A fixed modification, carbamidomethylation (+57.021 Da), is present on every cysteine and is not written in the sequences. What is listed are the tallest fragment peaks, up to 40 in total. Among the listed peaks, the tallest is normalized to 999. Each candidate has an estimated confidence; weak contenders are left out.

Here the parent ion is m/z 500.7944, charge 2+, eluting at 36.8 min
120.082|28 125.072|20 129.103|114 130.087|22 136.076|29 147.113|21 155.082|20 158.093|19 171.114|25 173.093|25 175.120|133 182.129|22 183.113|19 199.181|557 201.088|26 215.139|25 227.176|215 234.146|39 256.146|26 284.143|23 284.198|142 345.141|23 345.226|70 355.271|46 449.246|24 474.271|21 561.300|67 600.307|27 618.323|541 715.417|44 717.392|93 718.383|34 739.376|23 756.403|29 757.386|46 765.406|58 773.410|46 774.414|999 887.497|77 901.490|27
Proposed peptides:
1. LLGVGSEAVR - very strong, 99%
Chemical formula: C43H77N13O14 | Calculated mass: 999.5713 Da | Precursor mass error: +2.9 ppm | Organism: Homo sapiens | Observed mass: 999.574 Da | Residues the ladder does not order: A8-V9
Identified fragments: 158.093: y1-NH3, 171.114: int LG, 173.093: int EA-CO, 175.120: y1, 199.181: a2, 201.088: int EA, 227.176: b2, 284.198: b3, 345.141: int GSEA, 345.226: y3, 474.271: y4, 561.300: y5, 600.307: y6-H2O, 618.323: y6, 717.392: y7, 756.403: y8-H2O, 757.386: y8-NH3, 774.414: y8, 887.497: y9

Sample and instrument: The biological source of the sample is Homo sapiens. Method used for fragmentation: HCD.